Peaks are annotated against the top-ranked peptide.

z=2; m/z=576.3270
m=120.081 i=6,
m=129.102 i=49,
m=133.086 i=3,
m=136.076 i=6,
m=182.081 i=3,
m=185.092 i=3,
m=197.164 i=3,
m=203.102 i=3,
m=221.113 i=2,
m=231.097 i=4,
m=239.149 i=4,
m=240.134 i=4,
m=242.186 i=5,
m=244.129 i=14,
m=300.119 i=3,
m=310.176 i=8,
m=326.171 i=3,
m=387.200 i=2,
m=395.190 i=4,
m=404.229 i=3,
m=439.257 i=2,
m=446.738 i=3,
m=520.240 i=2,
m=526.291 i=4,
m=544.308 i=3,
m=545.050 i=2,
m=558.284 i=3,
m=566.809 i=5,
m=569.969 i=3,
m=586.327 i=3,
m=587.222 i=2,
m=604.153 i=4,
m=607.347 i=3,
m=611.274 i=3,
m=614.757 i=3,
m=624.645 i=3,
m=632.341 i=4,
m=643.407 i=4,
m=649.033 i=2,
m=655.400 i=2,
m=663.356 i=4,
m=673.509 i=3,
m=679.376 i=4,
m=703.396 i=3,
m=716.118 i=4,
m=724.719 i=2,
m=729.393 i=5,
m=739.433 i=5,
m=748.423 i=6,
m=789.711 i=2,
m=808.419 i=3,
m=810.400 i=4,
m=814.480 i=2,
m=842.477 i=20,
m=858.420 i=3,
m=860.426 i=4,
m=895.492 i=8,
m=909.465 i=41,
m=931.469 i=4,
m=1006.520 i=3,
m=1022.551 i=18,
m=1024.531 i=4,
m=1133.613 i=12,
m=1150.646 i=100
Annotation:
120.08  immonium F
136.08  immonium Y
182.08  y1
239.15  b2-H2O
240.13  b2-NH3
310.18  y2
387.20  b3-NH3
404.23  b3
729.39  b6
748.42  y6
814.48  a7
842.48  b7
895.49  y7
1006.52  y8-NH3
Candidate sequences:
  KQFPEVIKY (confident)
Modifications: none | Calculated monoisotopic mass: 1150.6386 Da | Bond coverage: 5 of 8 | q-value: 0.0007 | Taxon: Homo sapiens | Measured neutral mass: 1150.639 Da

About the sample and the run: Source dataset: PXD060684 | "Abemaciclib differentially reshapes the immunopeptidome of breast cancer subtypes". The sample derives from Homo sapiens. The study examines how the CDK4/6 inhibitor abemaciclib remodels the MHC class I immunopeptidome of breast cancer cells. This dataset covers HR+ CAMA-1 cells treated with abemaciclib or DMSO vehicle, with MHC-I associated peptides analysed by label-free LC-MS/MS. Conditions of this sample: strain: CAMA-1; material: cell line; health: breast adenocarcinoma (HR+); treatment: abemaciclib. A protease was not used on the sample before the peptides were measured. Analysis was carried out on LTQ FT.